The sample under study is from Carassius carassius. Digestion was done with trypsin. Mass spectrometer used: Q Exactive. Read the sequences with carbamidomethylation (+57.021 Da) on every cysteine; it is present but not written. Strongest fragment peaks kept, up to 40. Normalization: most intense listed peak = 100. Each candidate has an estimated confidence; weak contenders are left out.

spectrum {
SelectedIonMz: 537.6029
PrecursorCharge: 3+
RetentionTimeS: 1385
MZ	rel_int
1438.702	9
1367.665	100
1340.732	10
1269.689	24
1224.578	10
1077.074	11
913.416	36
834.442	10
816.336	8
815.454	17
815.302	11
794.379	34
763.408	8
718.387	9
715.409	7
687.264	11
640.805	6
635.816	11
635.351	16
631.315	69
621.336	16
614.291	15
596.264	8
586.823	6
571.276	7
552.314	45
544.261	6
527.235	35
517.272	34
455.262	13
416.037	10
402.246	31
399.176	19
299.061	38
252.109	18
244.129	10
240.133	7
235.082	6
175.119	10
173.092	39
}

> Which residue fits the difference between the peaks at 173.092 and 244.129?
For a gap of 71.037, the match is alanine (A), with residue mass 71.037.

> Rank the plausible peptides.
TAAPTQKPPS[+79.9663]PPGPGK
Probability correct: 99%

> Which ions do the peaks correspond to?
455.262 is y5 | 552.314 is y6 | 913.416 is y9 | 635.816 is y12++ | 1367.665 is y13 | 1438.702 is y14 | 173.092 is b2 | 244.129 is b3 | 621.336 is y7-H3PO4 | 718.387 is y8-H3PO4 | 586.823 is y12-H3PO4++ | 1269.689 is y13-H3PO4 | 635.351 is y13-H3PO4++ | 1340.732 is y14-H3PO4 | 240.133 is int. AAP